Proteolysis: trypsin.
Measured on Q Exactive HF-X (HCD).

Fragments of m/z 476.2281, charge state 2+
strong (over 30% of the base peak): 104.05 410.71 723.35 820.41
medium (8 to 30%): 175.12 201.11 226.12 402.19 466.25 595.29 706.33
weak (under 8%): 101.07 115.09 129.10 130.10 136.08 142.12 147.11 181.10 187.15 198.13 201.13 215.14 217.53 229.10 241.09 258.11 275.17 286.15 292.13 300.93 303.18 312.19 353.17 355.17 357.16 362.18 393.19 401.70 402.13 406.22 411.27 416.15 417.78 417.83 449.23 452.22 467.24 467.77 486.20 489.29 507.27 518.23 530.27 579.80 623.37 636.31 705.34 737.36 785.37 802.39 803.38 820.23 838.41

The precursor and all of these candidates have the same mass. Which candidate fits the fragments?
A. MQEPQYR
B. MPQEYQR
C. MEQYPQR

B, which is MPQEYQR.

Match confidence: 0.99
Assigned peaks:
* 101.07 = imm. Q
* 104.05 = imm. M
* 136.08 = imm. Y
* 175.12 = y1
* 198.13 = internal PQ-28
* 201.11 = a2
* 226.12 = internal PQ
* 229.10 = b2
* 258.11 = internal QE
* 286.15 = y2-17
* 292.13 = internal YQ
* 303.18 = y2
* 353.17 = y5-18^2+
* 355.17 = internal PQE
* 357.16 = b3
* 362.18 = y5^2+
* 401.70 = y6-18^2+
* 402.19 = y6-17^2+
* 410.71 = y6^2+
* 449.23 = y3-17
* 466.25 = y3
* 486.20 = b4
* 518.23 = internal PQEY
* 595.29 = y4
* 705.34 = y5-18
* 706.33 = y5-17
* 723.35 = y5
* 802.39 = y6-18
* 803.38 = y6-17
* 820.41 = y6